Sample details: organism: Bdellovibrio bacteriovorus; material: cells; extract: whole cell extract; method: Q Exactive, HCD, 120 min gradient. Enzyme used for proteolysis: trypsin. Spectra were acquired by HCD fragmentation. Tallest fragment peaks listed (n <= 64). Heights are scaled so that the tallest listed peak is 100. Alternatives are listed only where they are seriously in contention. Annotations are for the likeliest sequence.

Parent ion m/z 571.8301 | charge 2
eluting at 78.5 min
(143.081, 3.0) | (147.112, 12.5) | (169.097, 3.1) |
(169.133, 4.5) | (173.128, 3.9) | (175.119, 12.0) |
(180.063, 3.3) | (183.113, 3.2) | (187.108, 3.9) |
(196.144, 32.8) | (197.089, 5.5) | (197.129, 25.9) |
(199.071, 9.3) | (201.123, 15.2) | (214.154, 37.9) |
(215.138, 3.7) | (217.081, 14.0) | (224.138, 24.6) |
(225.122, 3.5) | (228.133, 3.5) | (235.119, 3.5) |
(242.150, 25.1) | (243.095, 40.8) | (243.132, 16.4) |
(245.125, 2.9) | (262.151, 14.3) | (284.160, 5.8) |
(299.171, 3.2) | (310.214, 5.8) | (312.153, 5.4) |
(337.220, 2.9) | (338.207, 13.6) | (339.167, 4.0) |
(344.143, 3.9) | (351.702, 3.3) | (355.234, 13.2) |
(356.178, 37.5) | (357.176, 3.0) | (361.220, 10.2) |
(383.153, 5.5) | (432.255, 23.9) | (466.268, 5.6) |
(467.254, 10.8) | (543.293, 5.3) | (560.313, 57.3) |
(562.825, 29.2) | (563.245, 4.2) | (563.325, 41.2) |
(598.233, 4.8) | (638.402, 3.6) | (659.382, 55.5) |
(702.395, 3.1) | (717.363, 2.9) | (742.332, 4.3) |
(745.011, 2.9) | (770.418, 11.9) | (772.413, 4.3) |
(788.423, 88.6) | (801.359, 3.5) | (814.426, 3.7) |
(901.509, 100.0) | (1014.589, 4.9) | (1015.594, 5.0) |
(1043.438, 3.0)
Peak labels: 175.119: y1; 262.151: y2; 361.220: y3; 432.255: y4; 560.313: y5; 659.382: y6; 788.423: y7; 901.509: y8; 1014.589: y9; 242.150: b2; 355.234: b3; 245.125: y2-NH3; 543.293: y5-NH3; 770.418: y7-H2O; 224.138: b2-H2O; 225.122: b2-NH3; 337.220: b3-H2O; 338.207: b3-NH3; 466.268: b4-H2O; 467.254: b4-NH3; 214.154: a2; 562.825: precursor-H2O^2; 169.097: int(VS-H2O); 187.108: int(VS); 215.138: int(IE-CO); 228.133: int(VQ); 243.132: int(IE); 299.171: int(VQA); 339.167: int(EVQ-H2O); 357.176: int(EVQ); 1015.594: y9 iso1
Hits:
#1 QLIEVQAVSR (confidence 99%)
Modifications: none
Theoretical neutral mass: 1141.6455 Da
Mass error: +0.1 ppm
Matched intensity: 65%
Bonds covered: 9 of 9
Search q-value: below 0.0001
From protein: Tryptophan 2-monooxygenase (B9G79_06550, A0A1Z3N762)
Location: 217-226
Taxon: Bdellovibrio bacteriovorus
Precursor neutral mass: 1141.646 Da